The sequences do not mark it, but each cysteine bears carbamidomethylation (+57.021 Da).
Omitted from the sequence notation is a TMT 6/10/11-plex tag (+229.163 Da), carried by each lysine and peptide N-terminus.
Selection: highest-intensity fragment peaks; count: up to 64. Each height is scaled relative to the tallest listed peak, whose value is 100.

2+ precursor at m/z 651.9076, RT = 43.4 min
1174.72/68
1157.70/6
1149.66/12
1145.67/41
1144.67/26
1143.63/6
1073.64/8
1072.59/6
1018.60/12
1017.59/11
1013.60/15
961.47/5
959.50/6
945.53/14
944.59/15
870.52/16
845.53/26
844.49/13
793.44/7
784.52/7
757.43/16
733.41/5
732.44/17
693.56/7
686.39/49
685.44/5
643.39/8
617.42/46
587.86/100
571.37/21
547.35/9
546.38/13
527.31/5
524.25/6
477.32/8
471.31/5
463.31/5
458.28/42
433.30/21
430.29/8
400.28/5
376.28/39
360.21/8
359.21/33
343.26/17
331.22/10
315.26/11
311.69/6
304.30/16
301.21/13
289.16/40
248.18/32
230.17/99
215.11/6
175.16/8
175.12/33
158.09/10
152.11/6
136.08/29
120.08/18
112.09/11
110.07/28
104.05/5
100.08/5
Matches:
* EVLN[+0.9840]ALGK - 99%
Mods: deamidation on N4; Molecular formula: C53[13C]8H105N11[15N]2O17; Precursor error: +3.5 ppm; Intensity explained: 40%; Cleavages seen: 7 of 7; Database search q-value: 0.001; Protein: Amine oxidase [flavin-containing] A (Maoa, P21396); Protein's organism: Rattus norvegicus; Residues the ladder does not order: none
Identified fragments:
  230.17 tag ion
  331.22 a1
  359.21 b1
  376.28 y1
  430.29 a2
  433.30 y2
  458.28 b2
  546.38 y3
  571.37 b3
  617.42 y4
  643.39 parent-NH3++
  686.39 b4
  732.44 y5
  757.43 b5
  845.53 y6
  870.52 b6
  944.59 y7

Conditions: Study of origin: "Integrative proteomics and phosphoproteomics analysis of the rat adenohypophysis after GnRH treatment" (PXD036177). The sample was prepared from Rattus norvegicus. Experimental condition: material: adenohypophysis; multiplexed conditions: negative control and GnRH (gonadorelin) treated. Proteolysis was carried out with trypsin. Fragmentation by HCD; spectra measured on Q Exactive HF.